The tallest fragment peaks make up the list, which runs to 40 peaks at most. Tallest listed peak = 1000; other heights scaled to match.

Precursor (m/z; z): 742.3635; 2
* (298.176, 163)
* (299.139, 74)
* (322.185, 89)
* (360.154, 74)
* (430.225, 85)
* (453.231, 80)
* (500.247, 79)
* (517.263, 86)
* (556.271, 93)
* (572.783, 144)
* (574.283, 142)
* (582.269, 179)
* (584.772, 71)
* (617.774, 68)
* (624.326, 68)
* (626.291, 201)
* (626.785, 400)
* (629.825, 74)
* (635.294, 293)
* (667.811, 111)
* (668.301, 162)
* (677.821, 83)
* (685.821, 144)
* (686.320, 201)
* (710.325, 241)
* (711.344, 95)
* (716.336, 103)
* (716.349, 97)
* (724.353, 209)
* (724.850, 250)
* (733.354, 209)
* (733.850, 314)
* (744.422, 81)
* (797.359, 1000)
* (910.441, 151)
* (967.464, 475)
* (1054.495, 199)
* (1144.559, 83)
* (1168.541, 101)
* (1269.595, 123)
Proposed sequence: ITTNSGISQEMFR (0.99)
PTMs: none; Error: -0.8 ppm; Matched intensity: 73%; Cleavages seen: 11 of 12; Precursor neutral mass: 1482.712 Da; Order taken from the database: F12-R13
Interpreted peaks: 298.176 -> b3-H2O; 322.185 -> y2; 430.225 -> b4; 453.231 -> y3; 517.263 -> b5; 556.271 -> b6-H2O; 574.283 -> b6; 582.269 -> y4; 584.772 -> y10^2; 626.291 -> y11-H2O^2; 626.785 -> y11-NH3^2; 635.294 -> y11^2; 685.821 -> y12^2; 686.320 -> y12^2+i; 710.325 -> y5; 733.354 -> prec-H2O^2; 733.850 -> prec-NH3^2; 797.359 -> y6; 910.441 -> y7; 967.464 -> y8; 1054.495 -> y9; 1168.541 -> y10; 1269.595 -> y11

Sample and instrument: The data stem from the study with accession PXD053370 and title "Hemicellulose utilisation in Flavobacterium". Sample source (organism): Flavobacterium sp. F52. Sample conditions: strain: DSM2064 (UW101); material: whole cells; medium: minimal A medium with xyloglucan. The peptides come from proteins digested with trypsin. Data acquired on Orbitrap Fusion.